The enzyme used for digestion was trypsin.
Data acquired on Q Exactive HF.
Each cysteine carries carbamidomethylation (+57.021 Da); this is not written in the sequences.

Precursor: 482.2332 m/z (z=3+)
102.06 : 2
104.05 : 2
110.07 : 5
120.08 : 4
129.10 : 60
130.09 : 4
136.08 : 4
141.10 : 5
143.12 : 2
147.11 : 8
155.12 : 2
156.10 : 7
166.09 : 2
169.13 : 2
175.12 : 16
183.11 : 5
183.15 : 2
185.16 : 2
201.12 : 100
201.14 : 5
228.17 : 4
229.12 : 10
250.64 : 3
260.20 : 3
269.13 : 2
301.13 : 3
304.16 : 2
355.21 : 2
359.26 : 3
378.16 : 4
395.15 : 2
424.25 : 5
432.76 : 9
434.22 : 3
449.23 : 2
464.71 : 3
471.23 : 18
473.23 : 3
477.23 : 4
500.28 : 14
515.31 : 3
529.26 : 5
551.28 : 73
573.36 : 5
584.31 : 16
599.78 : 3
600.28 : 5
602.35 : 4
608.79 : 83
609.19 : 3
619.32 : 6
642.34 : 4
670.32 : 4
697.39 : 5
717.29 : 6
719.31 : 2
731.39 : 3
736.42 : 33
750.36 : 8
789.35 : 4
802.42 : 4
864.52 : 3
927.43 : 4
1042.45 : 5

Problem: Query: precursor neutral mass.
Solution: 1443.678 Da, where the mass equals 3 times (m/z − 1.00728).

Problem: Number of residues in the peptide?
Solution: It has 12 residues.

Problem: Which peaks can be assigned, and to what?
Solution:
  102.06 imm E
  175.12 y(1)+
  201.12 a(2)+
  229.12 b(2)+
  250.64 y(4)++
  304.16 y(2)+
  464.71 y(7)-NH3++
  473.23 y(7)++
  500.28 y(4)+
  551.28 y(9)++
  599.78 y(10)-H2O++
  600.28 y(10)-NH3++
  608.79 y(10)++
  789.35 y(6)+
  1042.45 b(9)+

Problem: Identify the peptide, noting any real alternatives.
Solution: DIDGVRCEPVER
Confidence: high
Another precursor seems to contribute: VKYVDVIK, charge 2, m/z 482.30; its peaks: y(1)+ 147.11, b(2)+ 228.17, y(2)+ 260.20, y(3)+ 359.26, y(5)+ 573.36, y(6)+ 736.42, y(7)+ 864.52